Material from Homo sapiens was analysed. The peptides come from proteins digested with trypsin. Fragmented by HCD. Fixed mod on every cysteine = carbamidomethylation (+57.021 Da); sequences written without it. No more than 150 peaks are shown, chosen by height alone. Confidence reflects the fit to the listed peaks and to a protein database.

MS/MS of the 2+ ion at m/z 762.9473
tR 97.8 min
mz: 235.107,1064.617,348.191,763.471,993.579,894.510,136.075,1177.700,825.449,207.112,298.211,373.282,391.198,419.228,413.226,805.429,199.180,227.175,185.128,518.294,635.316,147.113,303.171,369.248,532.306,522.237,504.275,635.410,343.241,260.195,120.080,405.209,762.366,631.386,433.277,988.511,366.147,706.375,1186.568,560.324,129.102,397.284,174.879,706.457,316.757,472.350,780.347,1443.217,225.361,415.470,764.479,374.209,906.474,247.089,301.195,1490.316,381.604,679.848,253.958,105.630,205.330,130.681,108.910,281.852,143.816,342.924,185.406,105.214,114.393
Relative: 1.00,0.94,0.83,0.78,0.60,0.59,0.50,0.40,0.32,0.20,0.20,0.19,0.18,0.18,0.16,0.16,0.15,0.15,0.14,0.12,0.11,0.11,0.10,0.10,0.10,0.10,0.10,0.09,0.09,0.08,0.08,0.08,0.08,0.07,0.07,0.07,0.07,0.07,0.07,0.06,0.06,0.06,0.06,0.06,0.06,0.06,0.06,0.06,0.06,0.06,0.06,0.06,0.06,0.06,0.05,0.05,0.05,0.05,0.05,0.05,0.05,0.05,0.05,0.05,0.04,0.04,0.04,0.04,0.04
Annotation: 235.107 (b2), 1064.617 (y10), 348.191 (b3), 993.579 (y9), 894.510 (y8), 136.075 (imm Y), 1177.700 (y11), 207.112 (a2), 298.211 (ALL internal), 373.282 (y3), 391.198 (GAYV internal), 199.180 (LL-CO internal), 227.175 (LL internal), 185.128 (AL internal), 147.113 (y1), 369.248 (ALLA internal), 532.306 (b5), 635.410 (y5), 260.195 (y2), 631.386 (b6), 129.102 (y1-H2O), 397.284 (LLAV internal), 706.457 (y6), 472.350 (y4)
Possible peptides:
- YALLAVMGAYVLLK (confidence 0.99)
Monoisotopic mass: 1523.8786 Da
Error: +1.0 ppm
Matched intensity: 62%
Protein's organism: Homo sapiens
Observed mass: 1523.880 Da
Stretches of unproven order: Y1-A2, M7-G8